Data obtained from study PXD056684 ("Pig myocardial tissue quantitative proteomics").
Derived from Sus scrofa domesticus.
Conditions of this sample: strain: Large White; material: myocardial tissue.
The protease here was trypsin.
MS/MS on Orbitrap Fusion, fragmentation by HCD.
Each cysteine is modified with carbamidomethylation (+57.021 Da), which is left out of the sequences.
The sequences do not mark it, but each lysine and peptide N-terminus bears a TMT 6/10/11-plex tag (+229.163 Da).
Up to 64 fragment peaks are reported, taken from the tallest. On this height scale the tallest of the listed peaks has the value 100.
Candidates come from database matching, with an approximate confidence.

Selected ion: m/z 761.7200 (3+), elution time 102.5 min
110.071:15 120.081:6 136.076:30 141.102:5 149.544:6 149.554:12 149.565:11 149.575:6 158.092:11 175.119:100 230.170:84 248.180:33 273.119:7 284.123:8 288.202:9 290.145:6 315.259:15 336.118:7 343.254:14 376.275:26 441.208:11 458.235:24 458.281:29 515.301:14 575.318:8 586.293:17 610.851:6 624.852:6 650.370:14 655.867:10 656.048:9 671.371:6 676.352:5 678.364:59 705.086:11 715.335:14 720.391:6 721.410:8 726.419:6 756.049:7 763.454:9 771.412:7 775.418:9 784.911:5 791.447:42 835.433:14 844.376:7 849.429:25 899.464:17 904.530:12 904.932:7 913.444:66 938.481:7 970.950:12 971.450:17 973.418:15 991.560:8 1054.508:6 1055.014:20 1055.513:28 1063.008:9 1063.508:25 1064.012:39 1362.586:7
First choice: IDGYIISYREEEQPADR - 99%
Modified residues: only the fixed ones
Formula: C97[13C]4H156N25[15N]O34
Precursor mass error: -0.0 ppm
Intensity explained: 63%
Cleavages seen: 14 of 16
Order not fixed by the main ion series: Y8-R9, P14-A15
Matched peaks:
ion	m/z
y1	175.119
y2	290.145
y4	458.235
y5	586.293
y6	715.335
y7	844.376
y8	973.418
y16 2+	970.950
b1	343.254
b2	458.281
b3	515.301
b4	678.364
b5	791.447
b6	904.530
b7	991.560
b9 2+	655.867
b10 2+	720.391
b11 2+	784.911
b12 2+	849.429
b16 2+	1055.014
y1-NH3	158.092
y2-NH3	273.119
y4-NH3	441.208
y11-NH3	1362.586
a1	315.259
a4	650.370
a5	763.454
p-NH3 3+	756.049
int(PAD)	284.123
int(DGY)	336.118
imm(Y)	136.076
whole tag	230.170
y16 2+ M+1	971.450
b16 2+ M+1	1055.513